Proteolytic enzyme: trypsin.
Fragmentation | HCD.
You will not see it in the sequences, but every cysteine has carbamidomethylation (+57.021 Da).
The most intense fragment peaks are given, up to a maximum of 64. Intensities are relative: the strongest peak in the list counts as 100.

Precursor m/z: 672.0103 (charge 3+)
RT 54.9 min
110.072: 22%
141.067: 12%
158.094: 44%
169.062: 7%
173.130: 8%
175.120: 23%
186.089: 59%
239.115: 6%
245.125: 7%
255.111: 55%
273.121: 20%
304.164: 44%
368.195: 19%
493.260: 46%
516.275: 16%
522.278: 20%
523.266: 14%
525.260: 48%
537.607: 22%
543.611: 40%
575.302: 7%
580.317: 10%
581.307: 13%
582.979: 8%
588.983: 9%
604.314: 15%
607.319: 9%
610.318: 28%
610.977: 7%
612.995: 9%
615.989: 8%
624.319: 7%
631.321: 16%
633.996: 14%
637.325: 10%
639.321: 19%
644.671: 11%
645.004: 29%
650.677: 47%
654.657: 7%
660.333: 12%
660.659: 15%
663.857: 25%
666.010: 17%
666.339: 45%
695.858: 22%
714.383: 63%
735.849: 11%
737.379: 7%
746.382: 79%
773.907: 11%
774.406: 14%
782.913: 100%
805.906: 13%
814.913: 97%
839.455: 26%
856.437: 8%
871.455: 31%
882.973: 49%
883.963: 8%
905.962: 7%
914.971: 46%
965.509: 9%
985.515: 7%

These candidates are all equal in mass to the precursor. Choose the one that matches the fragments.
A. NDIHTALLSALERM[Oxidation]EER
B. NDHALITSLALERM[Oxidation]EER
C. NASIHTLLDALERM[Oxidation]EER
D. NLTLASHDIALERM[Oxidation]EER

Candidate C.

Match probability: 99%
Labelled peaks:
175.12 y1 +R
304.16 y2 +E
525.26 y8²⁺
639.32 y10²⁺ +LD
695.86 y11²⁺ +L
746.38 y12²⁺ +T
814.91 y13²⁺ +H
871.46 y14²⁺ +I
581.31 y14³⁺
914.97 y15²⁺ +S
610.32 y15³⁺
634.00 y16³⁺ +A
186.09 b2 +NA
273.12 b3 +S
523.27 b5 +IH
624.32 b6 +T
965.51 b9 +LLD
985.52 y8-CH4SO
493.26 y8-CH4SO²⁺
607.32 y10-CH4SO²⁺
663.86 y11-CH4SO²⁺
714.38 y12-CH4SO²⁺
737.38 y12-H2O²⁺
782.91 y13-CH4SO²⁺
805.91 y13-H2O²⁺
839.46 y14-CH4SO²⁺
882.97 y15-CH4SO²⁺
905.96 y15-H2O²⁺
169.06 b2-NH3
255.11 b3-H2O
368.20 b4-H2O
158.09 a2
245.13 a3
650.68 p-CH4SO³⁺
666.01 p-H2O³⁺
666.34 p-NH3³⁺
239.12 int(HT)
110.07 immonium H